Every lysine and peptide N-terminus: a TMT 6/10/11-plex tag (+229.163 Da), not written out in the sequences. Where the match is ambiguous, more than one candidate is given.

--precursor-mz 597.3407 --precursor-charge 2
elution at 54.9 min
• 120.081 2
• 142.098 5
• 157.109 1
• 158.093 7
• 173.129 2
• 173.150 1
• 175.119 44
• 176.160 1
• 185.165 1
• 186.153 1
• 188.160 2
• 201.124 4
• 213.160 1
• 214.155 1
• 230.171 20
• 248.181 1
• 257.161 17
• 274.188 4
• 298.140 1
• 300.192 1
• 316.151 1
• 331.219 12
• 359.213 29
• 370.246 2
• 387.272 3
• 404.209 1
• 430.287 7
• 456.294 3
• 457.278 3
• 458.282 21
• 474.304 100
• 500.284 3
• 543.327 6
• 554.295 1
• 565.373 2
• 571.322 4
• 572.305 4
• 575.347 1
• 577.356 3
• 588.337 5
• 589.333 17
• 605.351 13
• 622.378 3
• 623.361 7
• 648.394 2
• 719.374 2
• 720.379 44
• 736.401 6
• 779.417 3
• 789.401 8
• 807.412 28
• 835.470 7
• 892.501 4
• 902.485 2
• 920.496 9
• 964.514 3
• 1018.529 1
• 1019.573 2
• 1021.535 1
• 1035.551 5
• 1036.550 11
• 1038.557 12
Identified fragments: 474.304 = y4, 720.379 = b4, 175.119 = y1, 359.213 = b1, 807.412 = b5, 458.282 = b2, 230.171 = cleaved tag, 257.161 = y2-NH3, 589.333 = y5, 605.351 = b3, 331.219 = a1, 920.496 = b6, 789.401 = b5-H2O, 835.470 = y7, 158.093 = y1-NH3, 430.287 = a2, 736.401 = y6, 588.337 = precursor-H2O++, 274.188 = y2, 892.501 = a6, 572.305 = y5-NH3, 571.322 = y5-H2O, 201.124 = int SI, 456.294 = y4-H2O, 457.278 = y4-NH3, 577.356 = a3, 387.272 = y3, 779.417 = a5, 173.129 = int SI-CO, 902.485 = b6-H2O, 1019.573 = b7, 719.374 = y6-NH3, 370.246 = y3-NH3, 120.081 = F immonium, 298.140 = int DSI-H2O, 185.165 = int IV-CO, 316.151 = int DSI, 213.160 = int IV, 300.192 = int SIV, 157.109 = y1-H2O
Best match: EVFDSIVR
Probability: 99%
Elemental formula: C51[13C]4H89N12[15N]O16; Theoretical neutral mass: 1192.6655 Da; Mass error: +1.1 ppm; Intensity explained: 86%; Backbone bonds with an ion: 7 of 7; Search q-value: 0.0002

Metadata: The sample was taken from Drosophila melanogaster. Conditions of this sample: run type: fraction series; strain: w1118; material: thorax (skeletal muscle), male; mixed conditions: age 1 week and 8 weeks; fraction: 12. Cleavage enzyme: trypsin. Mass spectrometer: Orbitrap Fusion. Fragmentation method: HCD.